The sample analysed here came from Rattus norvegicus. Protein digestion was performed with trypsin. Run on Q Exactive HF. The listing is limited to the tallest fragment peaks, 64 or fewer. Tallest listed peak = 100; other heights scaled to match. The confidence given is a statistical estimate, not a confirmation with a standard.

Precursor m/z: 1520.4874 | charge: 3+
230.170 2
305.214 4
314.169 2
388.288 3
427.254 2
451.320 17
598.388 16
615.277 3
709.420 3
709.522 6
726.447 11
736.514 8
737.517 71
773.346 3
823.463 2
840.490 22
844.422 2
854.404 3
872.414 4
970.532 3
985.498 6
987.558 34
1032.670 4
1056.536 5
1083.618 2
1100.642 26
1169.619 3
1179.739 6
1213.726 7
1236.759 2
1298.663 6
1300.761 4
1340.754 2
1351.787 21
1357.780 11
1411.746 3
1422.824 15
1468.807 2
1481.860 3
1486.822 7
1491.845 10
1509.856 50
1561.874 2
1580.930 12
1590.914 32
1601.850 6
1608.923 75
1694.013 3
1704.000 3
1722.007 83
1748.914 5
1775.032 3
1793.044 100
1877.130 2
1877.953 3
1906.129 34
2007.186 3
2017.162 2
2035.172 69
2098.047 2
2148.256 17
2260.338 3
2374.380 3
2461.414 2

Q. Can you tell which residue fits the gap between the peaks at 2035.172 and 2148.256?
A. Gap: 113.084 | Match: leucine or isoleucine (L/I) | Residue mass: 113.084

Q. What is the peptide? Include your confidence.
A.
1. [TMTpro]-K[TMTpro]PPTFGDASVIALELLNSGYEFDEGSIIFNQFK[TMTpro] - 99%

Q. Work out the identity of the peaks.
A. y1 at 451.320 | y2 at 598.388 | y3 at 726.447 | y4 at 840.490 | y5 at 987.558 | y6 at 1100.642 | y7 at 1213.726 | y8 at 1300.761 | y9 at 1357.780 | y10 at 1486.822 | y11 at 1601.850 | y12 at 1748.914 | y13 at 1877.953 | y15 at 2098.047 | b1 at 737.517 | b4 at 1032.670 | b5 at 1179.739 | b6 at 1236.759 | b7 at 1351.787 | b8 at 1422.824 | b9 at 1509.856 | b10 at 1608.923 | b11 at 1722.007 | b12 at 1793.044 | b13 at 1906.129 | b14 at 2035.172 | b15 at 2148.256 | y3-17 at 709.420 | y4-17 at 823.463 | y5-17 at 970.532 | y6-17 at 1083.618 | y9-17 at 1340.754 | y10-18 at 1468.807 | b9-18 at 1491.845 | b10-18 at 1590.914 | b11-18 at 1704.000 | b12-18 at 1775.032 | b14-18 at 2017.162 | a1 at 709.522 | a9 at 1481.860 | a10 at 1580.930 | a11 at 1694.013 | a14 at 2007.186 | int ALE at 314.169 | int IALE at 427.254 | int PPTFGD at 615.277 | cleaved tag at 305.214

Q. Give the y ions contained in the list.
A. y1, y2, y3, y4, y5, y6, y7, y8, y9, y10, y11, y12, y13 and y15.

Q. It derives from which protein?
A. ATP synthase F(1) complex subunit gamma, mitochondrial (Atp5f1c, P35435), residues 134 to 166 (shared; other genes: 1).

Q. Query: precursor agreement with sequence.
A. m/z (calc) = 1520.4892; error = -1.2 ppm.